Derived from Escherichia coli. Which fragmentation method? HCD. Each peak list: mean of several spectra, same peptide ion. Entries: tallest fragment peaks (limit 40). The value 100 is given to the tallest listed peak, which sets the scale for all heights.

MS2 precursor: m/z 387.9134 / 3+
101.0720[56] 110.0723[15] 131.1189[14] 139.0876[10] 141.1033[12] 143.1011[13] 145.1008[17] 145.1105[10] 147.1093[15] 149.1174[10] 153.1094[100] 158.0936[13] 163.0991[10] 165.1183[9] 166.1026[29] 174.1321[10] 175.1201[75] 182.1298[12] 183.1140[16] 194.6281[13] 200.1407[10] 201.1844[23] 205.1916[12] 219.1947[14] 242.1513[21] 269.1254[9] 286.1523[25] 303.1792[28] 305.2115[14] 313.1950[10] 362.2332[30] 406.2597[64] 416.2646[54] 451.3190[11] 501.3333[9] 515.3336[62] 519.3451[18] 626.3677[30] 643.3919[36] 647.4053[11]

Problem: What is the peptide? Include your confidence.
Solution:
1. [iTRAQ8plex]-TIQVLQR (confidence 0.99)

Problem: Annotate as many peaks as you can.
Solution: 101.0720 -> immonium Q; 158.0936 -> y_1-NH3; 175.1201 -> y_1; 242.1513 -> int IQ; 286.1523 -> y_2-NH3; 303.1792 -> y_2; 305.2115 -> tag ion; 406.2597 -> b_1; 416.2646 -> y_3; 501.3333 -> b_2-H2O; 515.3336 -> y_4; 519.3451 -> b_2; 626.3677 -> y_5-NH3; 643.3919 -> y_5; 647.4053 -> b_3

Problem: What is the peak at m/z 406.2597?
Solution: m/z 406.2597: b_1, the first residue (T), charge 1+.

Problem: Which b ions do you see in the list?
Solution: b1, b2 and b3.